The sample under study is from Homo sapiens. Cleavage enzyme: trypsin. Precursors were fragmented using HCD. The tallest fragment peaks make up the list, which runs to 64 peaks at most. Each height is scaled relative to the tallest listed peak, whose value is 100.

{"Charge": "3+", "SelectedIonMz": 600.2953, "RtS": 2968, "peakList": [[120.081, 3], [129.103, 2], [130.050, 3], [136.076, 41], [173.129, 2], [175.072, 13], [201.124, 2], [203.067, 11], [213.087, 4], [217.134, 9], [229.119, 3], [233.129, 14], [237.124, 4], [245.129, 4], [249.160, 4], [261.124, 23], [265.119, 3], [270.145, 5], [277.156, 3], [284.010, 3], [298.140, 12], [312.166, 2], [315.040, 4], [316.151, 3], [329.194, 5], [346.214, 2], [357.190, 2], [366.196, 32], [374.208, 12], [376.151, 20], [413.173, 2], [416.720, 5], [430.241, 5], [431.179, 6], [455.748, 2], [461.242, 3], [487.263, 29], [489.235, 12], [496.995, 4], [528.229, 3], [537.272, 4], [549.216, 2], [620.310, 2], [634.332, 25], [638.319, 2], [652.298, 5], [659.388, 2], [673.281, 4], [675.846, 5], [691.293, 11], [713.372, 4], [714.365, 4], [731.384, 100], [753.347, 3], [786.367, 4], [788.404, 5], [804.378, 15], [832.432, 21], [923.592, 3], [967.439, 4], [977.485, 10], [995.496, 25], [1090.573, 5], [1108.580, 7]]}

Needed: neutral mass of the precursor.
1797.864 Da, obtained as 3 × (m/z − 1.00728).

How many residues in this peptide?
Residues: 16.

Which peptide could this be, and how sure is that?
DSIDPYIYTPFGTGPR [confident, 99%]

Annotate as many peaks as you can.
731.384 [y7], 136.076 [imm(Y)], 366.196 [y7^2], 487.263 [y5], 995.496 [y9], 634.332 [y6], 261.124 [internal PY], 832.432 [y8], 376.151 [internal DPY], 804.378 [b7], 233.129 [internal PY-28], 175.072 [a2], 489.235 [internal IDPY], 374.208 [internal PYI], 298.140 [b3-18], 691.293 [b6], 203.067 [b2], 977.485 [y9-18], 217.134 [internal PF-28], 1108.580 [y10], 431.179 [b4], 416.720 [y8^2], 1090.573 [y10-18], 675.846 [y12-18^2], 430.241 [y4], 329.194 [y3], 786.367 [b7-18], 967.439 [b8], 537.272 [internal PYIY], 249.160 [internal YI-28], 713.372 [y7-18], 245.129 [internal PF], 714.365 [y7-17], 213.087 [internal DP], 237.124 [internal YT-28], 673.281 [b6-18], 277.156 [internal YI], 229.119 [internal ID], 120.081 [imm(F)], 316.151 [b3], 265.119 [internal YT], 528.229 [b5], 173.129 [internal SI-28], 201.124 [internal SI], 357.190 [y7-18^2], 638.319 [internal PYIYT], 312.166 [y3-17]